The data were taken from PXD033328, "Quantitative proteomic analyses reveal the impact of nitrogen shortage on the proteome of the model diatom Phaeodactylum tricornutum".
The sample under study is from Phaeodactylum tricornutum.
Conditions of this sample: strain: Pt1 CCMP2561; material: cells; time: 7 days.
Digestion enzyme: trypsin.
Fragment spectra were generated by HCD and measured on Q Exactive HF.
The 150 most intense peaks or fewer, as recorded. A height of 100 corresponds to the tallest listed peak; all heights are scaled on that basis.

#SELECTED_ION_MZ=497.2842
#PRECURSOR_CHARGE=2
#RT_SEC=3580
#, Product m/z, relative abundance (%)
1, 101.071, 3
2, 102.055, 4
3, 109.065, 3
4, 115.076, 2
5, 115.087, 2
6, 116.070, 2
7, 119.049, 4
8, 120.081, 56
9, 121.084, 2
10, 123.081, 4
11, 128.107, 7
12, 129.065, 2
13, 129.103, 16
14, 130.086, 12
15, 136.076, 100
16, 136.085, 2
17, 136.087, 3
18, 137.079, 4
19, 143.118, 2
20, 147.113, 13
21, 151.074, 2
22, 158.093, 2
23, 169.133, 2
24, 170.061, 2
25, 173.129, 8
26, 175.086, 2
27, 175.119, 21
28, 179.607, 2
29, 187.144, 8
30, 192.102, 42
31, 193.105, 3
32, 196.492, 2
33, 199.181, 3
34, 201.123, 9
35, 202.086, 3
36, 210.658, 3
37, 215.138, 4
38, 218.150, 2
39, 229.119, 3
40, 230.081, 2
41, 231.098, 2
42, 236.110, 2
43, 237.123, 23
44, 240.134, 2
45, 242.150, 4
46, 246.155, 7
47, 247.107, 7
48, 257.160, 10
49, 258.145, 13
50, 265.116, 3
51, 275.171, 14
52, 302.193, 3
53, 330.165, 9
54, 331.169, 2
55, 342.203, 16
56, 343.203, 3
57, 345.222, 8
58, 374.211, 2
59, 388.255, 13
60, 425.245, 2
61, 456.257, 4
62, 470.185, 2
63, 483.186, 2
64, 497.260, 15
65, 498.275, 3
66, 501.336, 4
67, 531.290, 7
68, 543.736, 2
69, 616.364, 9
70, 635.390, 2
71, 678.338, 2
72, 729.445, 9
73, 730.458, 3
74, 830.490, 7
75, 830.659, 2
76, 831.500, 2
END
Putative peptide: YTLDILQK (prob. 99%)
Monoisotopic mass: 992.5542 Da | Error: -0.4 ppm | Explained intensity: 54% | Bond coverage: 7 of 7 | Organism: Phaeodactylum tricornutum | Precursor neutral mass: 992.554 Da
Fragment annotation: 147.113: y1, 275.171: y2, 388.255: y3, 501.336: y4, 616.364: y5, 729.445: y6, 830.490: y7, 265.116: b2, 129.103: y1-H2O, 130.086: y1-NH3, 257.160: y2-H2O, 258.145: y2-NH3, 247.107: b2-H2O, 237.123: a2, 187.144: TL-CO internal, 201.123: LD-CO internal, 215.138: TL internal, 229.119: LD internal, 242.150: LQ internal, 330.165: TLD internal, 342.203: LDI internal, 101.071: imm. Q, 136.076: imm. Y, 137.079: imm. Y M+1, 331.169: TLD internal M+1, 831.500: y7 M+1